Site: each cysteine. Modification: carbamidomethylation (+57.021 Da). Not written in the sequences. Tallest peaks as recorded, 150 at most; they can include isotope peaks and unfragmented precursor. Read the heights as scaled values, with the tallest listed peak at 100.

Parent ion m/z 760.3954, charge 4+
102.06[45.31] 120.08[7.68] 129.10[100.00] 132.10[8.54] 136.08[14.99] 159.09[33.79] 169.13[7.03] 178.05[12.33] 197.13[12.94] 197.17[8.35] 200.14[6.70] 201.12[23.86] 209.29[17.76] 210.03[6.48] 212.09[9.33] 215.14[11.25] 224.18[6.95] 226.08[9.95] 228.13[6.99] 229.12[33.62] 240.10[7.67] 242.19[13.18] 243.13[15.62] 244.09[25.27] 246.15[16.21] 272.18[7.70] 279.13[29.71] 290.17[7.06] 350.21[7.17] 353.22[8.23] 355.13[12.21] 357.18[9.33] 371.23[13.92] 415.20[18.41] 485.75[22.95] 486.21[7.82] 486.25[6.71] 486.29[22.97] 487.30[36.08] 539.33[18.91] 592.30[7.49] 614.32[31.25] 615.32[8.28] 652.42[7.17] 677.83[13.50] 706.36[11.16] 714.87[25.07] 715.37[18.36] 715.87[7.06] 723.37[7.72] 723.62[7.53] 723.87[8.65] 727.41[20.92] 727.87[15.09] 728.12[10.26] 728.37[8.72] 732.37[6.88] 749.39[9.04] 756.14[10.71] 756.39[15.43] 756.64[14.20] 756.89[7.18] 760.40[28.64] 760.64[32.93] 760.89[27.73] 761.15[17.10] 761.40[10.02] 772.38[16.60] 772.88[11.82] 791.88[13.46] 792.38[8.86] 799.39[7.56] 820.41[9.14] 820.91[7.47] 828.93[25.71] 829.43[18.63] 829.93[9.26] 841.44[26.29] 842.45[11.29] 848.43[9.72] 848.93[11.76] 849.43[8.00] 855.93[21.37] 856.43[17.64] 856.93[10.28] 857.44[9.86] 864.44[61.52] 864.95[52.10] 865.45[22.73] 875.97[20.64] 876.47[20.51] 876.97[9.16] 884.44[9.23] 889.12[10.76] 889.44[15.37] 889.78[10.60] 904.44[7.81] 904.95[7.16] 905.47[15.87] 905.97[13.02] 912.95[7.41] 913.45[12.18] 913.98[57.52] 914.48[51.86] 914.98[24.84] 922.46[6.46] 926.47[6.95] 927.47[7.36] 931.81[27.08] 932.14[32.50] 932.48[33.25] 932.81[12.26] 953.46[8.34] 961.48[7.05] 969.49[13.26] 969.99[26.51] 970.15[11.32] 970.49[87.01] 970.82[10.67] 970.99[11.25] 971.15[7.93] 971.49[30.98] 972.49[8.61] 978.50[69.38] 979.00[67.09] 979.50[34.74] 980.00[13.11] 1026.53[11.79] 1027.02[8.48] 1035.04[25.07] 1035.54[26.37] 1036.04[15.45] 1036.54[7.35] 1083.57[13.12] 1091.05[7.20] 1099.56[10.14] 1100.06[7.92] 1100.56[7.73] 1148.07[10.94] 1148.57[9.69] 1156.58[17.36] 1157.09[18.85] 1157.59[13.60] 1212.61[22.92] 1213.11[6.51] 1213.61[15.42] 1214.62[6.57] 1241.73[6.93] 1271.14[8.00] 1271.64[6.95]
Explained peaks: 132.10: y1 +L, 246.15: y2 +N, 714.87: y13^2, 772.38: y14^2 +D, 828.93: y15^2 +L, 864.44: y16^2 +A, 913.98: y17^2 +V, 978.50: y18^2 +E, 1035.04: y19^2 +L, 1099.56: y20^2 +E, 1156.58: y21^2 +N, 728.37: y26^4, 242.19: b2 +KL, 371.23: b3 +E, 614.32: b5 +QD, 841.44: b7 +IN, 970.49: b8 +E, 485.75: b8^2, 1083.57: b9 +L, 1212.61: b10 +E, 889.12: b24^3, 931.81: b25^3 +K, 228.13: y2-18, 229.12: y2-17, 706.36: y13-17^2, 820.41: y15-17^2, 855.93: y16-17^2, 905.47: y17-17^2, 969.49: y18-18^2, 969.99: y18-17^2, 1026.53: y19-17^2, 1091.05: y20-17^2, 1148.07: y21-17^2, 224.18: b2-18, 353.22: b3-18, 953.46: b8-17, 756.14: precursor-17^4, 760.40: precursor^4, 215.14: LE-28 internal, 243.13: LE internal, 244.09: QD internal, 357.18: QDI internal, 102.06: immonium E, 486.25: b8^2 iso1, 615.32: b5 iso1, 715.37: y13^2 iso1, 715.87: y13^2 iso2, 756.39: precursor-17^4 iso1, 756.64: precursor-17^4 iso2, 756.89: precursor-17^4 iso3, 760.64: precursor^4 iso1, 760.89: precursor^4 iso2, 761.15: precursor^4 iso3, 772.88: y14^2 iso1, 820.91: y15-17^2 iso1, 829.43: y15^2 iso1, 829.93: y15^2 iso2, 842.45: b7 iso1, 856.43: y16-17^2 iso1, 856.93: y16-17^2 iso2, 857.44: y16-17^2 iso3, 864.95: y16^2 iso1, 865.45: y16^2 iso2, 889.44: b24^3 iso1, 889.78: b24^3 iso2, 905.97: y17-17^2 iso1, 914.48: y17^2 iso1, 914.98: y17^2 iso2, 932.14: b25^3 iso1, 932.48: b25^3 iso2, 932.81: b25^3 iso3, 979.00: y18^2 iso1, 979.50: y18^2 iso2, 980.00: y18^2 iso3, 1027.02: y19-17^2 iso1, 1035.54: y19^2 iso1, 1036.04: y19^2 iso2, 1036.54: y19^2 iso3, 1100.06: y20^2 iso1, 1100.56: y20^2 iso2, 1148.57: y21-17^2 iso1, 1157.09: y21^2 iso1, 1157.59: y21^2 iso2, 1213.61: b10 iso1, 1214.62: b10 iso2
ID: KLEQDINELEVALDNANRARAEGDKNL
Conf.: 0.99
Competing matches: -
Modified residues: none
Formula: C126H212N40O47
Error: +3.2 ppm
Matched intensity: 67%
Cleavages seen: 16 of 26
Precursor neutral mass: 3037.552 Da

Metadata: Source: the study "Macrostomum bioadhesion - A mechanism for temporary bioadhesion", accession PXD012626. Species sampled: Macrostomum lignano. Sample conditions: strain: DV1; material: tail tissue; extract: deglycosylated. Digest: Lys-N. Instrument: Q Exactive; fragmentation: HCD.